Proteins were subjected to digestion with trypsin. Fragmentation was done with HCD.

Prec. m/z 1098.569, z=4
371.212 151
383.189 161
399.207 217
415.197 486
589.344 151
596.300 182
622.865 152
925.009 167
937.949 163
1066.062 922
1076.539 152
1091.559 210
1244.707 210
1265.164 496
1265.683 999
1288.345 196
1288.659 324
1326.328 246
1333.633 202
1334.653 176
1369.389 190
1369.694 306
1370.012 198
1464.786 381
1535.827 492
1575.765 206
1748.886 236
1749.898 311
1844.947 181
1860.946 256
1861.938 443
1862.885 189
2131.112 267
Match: WVEIGNSGMFRPEMLLPMGLPADVNVAGYGLSLERPTMIK picked at isotope +2
Estimated confidence: 0.55
Runners-up: none
Assignments: 399.207: internal LPMG, 415.197: b3, 589.344: y5, 596.300: internal PADVNV, 622.865: y11++, 1066.062: y20++, 1244.707: y11, 1265.164: y24++, 1464.786: y13, 1535.827: y14, 2131.112: y20